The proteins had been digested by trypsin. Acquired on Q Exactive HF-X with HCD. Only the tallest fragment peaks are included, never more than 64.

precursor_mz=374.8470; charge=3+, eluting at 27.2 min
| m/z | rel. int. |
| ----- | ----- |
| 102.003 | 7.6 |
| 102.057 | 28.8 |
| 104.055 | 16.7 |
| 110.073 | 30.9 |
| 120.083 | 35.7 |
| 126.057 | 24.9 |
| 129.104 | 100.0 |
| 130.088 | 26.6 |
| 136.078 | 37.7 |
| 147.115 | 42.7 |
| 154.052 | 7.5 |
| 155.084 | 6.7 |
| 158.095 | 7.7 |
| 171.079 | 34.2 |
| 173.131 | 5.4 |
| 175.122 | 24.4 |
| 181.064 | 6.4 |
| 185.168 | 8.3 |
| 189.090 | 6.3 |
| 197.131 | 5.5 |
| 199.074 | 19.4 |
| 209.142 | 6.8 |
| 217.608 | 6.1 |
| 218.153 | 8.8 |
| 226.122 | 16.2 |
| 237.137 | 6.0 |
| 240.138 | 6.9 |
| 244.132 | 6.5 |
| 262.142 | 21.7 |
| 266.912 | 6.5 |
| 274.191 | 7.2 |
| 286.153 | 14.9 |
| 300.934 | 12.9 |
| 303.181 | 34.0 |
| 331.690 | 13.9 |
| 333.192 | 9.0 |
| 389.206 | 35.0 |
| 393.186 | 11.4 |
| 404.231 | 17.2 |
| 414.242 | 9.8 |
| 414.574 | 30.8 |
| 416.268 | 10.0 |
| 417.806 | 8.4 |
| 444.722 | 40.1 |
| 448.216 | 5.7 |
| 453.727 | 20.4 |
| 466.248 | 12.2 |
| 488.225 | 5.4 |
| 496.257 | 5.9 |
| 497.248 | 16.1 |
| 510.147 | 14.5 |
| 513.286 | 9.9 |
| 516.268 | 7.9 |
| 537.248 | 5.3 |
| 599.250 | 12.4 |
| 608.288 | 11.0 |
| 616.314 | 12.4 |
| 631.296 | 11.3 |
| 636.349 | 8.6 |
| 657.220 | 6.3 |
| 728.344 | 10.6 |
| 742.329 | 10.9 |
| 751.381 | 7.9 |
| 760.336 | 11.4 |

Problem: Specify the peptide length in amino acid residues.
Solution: 9 residues.

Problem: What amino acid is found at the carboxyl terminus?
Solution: That is lysine (K).

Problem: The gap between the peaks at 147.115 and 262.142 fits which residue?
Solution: A difference of 115.027 is observed; it matches aspartate (D), residue mass 115.027.

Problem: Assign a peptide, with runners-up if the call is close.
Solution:
#1 ESEDRLMDK (confident)

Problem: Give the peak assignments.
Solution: a(1) (102.057), Imm-M (104.055), y(1)-H2O (129.104), y(1)-NH3 (130.088), y(1) (147.115), a(2) (189.090), b(2)-H2O (199.074), y(2)-H2O (244.132), y(2) (262.142), y(5)++ (331.690), y(6)++ (389.206), y(3) (393.186), y(7)-H2O++ (444.722), y(7)++ (453.727), y(8)++ (497.248), DRLM internal (516.268), b(5)-H2O (599.250)
Probably co-isolated: NGHEVAIATGR, 3+, precursor 375.54. Ions: y(1) (175.122), y(3) (333.192), y(4) (404.231), b(5) (537.248), b(6) (608.288)